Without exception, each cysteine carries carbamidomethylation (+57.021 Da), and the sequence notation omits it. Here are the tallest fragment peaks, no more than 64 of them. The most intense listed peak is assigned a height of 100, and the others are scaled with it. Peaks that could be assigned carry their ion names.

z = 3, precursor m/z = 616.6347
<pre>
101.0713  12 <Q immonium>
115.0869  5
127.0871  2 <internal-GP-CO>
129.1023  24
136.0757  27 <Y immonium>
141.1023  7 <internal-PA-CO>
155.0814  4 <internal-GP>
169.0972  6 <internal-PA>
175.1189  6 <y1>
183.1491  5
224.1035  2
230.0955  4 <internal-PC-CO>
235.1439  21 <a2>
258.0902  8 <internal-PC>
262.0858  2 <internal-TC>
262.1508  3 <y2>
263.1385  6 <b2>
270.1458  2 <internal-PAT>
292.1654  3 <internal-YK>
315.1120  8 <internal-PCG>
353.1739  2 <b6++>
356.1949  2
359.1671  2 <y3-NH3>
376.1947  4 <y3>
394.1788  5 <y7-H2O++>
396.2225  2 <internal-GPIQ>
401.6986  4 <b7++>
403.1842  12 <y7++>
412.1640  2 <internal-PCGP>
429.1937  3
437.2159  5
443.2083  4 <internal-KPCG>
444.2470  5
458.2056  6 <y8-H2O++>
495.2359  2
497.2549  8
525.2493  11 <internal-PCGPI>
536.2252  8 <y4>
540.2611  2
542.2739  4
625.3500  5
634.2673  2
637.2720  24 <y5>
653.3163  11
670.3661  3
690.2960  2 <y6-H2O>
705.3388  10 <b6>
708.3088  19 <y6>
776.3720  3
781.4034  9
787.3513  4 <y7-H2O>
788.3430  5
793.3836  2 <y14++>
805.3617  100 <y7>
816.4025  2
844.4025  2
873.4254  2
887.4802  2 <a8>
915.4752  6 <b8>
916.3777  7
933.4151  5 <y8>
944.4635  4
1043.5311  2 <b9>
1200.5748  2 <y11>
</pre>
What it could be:
1. VYKPCGPIQPATCNSR | very high, 99%
Calculated monoisotopic mass: 1846.8818 Da
Mass error: +0.2 ppm
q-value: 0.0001
Measured neutral mass: 1846.882 Da
Order not shown by the fragments: V1-Y2, K3-C5

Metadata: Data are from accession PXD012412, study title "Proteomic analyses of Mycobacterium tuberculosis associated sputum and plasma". Species listed for the study: Mycobacterium tuberculosis and Homo sapiens. Experimental condition: extract: FASP tryptic digest. Proteolysis: trypsin. The mass spectrometer used was Q Exactive, with HCD as the fragmentation method.